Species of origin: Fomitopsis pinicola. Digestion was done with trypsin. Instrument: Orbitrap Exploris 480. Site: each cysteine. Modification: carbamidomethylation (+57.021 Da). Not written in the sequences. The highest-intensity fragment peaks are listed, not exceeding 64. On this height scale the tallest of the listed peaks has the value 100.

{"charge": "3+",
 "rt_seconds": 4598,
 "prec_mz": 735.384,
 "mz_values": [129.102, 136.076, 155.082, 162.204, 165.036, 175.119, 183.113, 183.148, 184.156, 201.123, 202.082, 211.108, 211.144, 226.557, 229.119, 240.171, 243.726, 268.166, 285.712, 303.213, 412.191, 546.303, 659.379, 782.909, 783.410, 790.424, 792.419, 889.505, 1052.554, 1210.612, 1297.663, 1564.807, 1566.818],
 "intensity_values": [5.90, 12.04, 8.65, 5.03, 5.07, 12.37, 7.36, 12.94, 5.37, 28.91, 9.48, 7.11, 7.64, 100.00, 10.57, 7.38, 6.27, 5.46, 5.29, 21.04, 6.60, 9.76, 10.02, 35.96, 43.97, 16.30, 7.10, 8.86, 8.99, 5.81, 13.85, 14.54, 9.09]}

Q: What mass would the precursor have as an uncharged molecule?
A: 2203.130 Da, from (m/z − 1.00728) × 3.

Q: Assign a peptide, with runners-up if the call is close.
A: EVSNPLPGISSAYVMIGADKR (99%)

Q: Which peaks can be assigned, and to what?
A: y1 at 175.12; y2 at 303.21; y5 at 546.30; y6 at 659.38; y7 at 790.42; y8 at 889.51; y9 at 1052.55; y11 at 1210.61; y12 at 1297.66; y15 at 1564.81; y15^2+ at 782.91; b2 at 229.12; b2-H2O at 211.11; a2 at 201.12; PG internal at 155.08; PL-CO internal at 183.15; SN internal at 202.08; PL internal at 211.14; LPG internal at 268.17; immonium Y at 136.08; y15^2+ isotope at 783.41

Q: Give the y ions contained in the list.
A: y1, y2, y5, y6, y7, y8, y9, y11, y12 and y15.

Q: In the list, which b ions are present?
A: b2.

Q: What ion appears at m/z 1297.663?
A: The peak at m/z 1297.663 belongs to y12, i.e. the last 12 residues (SSAYVMIGADKR), charge 1+.